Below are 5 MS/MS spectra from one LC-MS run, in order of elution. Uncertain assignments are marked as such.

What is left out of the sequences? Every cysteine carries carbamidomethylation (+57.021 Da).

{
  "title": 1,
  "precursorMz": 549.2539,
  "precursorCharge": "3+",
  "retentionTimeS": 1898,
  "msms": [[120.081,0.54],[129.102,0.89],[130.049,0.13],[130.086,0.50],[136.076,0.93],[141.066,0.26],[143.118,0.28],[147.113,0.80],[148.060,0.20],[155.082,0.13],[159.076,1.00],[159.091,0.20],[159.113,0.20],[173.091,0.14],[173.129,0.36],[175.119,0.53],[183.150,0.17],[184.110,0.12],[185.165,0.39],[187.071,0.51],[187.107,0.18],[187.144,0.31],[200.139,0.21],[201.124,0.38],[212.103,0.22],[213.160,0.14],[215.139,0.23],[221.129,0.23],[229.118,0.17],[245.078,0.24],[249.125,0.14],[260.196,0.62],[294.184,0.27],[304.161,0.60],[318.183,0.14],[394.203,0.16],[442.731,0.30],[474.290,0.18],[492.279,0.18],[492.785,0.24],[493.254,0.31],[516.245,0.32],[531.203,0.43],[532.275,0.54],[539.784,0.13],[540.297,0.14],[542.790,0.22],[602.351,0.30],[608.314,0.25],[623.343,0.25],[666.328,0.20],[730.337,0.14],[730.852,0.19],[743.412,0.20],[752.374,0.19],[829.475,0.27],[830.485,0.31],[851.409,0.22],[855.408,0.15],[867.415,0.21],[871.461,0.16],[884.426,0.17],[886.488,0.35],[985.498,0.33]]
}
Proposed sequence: DAEDMVNQVKPDER
Certainty: 0.99
Alternatives: none close
Ion assignments: 159.076 a2, 304.161 y2, 175.119 y1, 187.071 b2, 985.498 y8, 516.245 y4, 493.254 y8++, 608.314 y10++, 542.790 y9++, 743.412 y6, 871.461 y7, 730.337 y12++

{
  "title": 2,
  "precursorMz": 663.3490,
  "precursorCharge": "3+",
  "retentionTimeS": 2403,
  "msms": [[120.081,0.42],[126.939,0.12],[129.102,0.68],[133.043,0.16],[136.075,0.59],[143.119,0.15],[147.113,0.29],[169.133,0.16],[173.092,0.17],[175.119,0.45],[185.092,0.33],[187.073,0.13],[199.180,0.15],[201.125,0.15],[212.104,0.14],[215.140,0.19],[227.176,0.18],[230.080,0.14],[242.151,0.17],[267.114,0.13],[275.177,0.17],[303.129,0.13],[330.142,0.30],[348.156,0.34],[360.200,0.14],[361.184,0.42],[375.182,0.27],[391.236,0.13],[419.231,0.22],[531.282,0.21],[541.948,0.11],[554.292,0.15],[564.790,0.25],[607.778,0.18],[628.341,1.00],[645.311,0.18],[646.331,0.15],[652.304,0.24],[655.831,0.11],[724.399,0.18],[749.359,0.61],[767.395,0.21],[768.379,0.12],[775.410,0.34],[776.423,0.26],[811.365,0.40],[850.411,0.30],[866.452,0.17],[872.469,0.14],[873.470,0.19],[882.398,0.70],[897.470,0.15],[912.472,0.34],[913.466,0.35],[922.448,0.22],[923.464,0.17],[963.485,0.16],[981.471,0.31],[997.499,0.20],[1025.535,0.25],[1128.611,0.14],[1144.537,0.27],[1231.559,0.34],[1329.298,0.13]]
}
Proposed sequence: AGVKPE(+14.02)QMGIITPYEGQR
Certainty: 0.80
Alternatives: none close
Ion assignments: 749.359 y6, 136.075 immonium Y, 175.119 y1, 912.472 b9, 850.411 y7, 375.182 y6++, 1025.535 b10, 652.304 y5, 724.399 b7, 963.485 y8, 360.200 y3, 768.379 y13++

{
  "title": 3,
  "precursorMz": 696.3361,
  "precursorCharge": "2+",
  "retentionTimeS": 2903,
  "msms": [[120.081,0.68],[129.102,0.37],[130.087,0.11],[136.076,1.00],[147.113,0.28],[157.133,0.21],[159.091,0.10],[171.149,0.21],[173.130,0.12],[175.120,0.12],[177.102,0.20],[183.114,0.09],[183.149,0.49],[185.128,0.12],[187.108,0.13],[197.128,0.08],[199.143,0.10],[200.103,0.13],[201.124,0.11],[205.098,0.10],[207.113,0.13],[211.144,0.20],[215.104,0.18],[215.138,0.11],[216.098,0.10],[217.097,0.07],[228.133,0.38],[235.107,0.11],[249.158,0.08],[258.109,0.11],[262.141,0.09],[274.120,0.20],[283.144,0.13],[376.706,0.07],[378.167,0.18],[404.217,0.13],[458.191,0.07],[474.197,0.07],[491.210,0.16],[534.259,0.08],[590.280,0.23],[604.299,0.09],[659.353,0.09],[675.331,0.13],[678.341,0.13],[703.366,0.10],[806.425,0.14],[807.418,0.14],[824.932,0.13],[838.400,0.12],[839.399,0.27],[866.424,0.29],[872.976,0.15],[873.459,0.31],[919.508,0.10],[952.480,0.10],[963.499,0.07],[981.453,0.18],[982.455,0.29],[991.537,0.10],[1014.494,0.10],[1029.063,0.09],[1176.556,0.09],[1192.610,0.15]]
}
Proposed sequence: VDYFYIVNDDK selected as M+1
Certainty: 0.99
Alternatives: none close
Ion assignments: 136.076 immonium Y, 120.081 immonium F, 129.102 y1-H2O, 866.424 y7, 147.113 y1, 590.280 y5, 378.167 b3, 215.104 b2, 491.210 y4, 187.108 a2, 130.087 y1-NH3, 703.366 y6, 1014.494 b8, 1176.556 y9, 262.141 y2

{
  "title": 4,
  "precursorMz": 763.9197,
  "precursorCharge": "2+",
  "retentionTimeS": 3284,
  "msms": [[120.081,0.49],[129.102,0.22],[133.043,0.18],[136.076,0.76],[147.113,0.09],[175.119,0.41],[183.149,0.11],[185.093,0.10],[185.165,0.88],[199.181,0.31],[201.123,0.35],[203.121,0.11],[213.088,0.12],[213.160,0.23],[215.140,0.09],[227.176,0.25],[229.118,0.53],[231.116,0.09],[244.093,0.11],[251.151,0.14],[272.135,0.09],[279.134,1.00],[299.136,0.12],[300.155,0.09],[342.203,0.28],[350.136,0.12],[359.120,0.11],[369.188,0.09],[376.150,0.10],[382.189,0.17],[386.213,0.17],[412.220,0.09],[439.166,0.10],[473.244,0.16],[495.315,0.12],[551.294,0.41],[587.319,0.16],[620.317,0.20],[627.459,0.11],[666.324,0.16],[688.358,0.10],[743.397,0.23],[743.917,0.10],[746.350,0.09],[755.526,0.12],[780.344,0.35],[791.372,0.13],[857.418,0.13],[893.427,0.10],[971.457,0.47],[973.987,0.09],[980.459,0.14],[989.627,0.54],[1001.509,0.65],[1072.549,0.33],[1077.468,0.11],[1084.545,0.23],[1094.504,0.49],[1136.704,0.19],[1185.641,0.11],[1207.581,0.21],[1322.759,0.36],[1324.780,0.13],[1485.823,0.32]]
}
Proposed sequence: VELIAPIAMDEGLR
Certainty: 0.85
Alternatives: none close
Ion assignments: 1001.509 y9, 229.118 b2, 175.119 y1, 201.123 a2, 1072.549 y10, 342.203 b3, 791.372 y7, 1185.641 y11

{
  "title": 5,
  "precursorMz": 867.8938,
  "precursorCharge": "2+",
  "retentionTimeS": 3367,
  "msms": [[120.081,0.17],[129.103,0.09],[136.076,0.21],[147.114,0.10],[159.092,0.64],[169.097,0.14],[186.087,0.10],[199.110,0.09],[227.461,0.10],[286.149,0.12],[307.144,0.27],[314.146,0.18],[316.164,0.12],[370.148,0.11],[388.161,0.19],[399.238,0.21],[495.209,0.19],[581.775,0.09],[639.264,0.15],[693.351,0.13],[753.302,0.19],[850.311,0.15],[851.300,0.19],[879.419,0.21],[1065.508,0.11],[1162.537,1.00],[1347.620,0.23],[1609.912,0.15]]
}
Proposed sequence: NSWGQPWGE(+14.02)NGWFR
Certainty: 0.25
Alternatives: NSWGQPWGENGWFR(+14.02), 0.15
Ion assignments (first sequence): 1162.537 y9, 159.092 immonium W, 1347.620 y11, 879.419 y7, 388.161 b3, 120.081 immonium F, 370.148 b3-H2O, 1065.508 y8, 186.087 int. GQ, 581.775 y9++

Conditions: Sample conditions: organism: Turritopsis sp; material: early stolon; treatment: mechanical injury. Digest: trypsin. Spectra were recorded on LTQ Orbitrap using HCD fragmentation.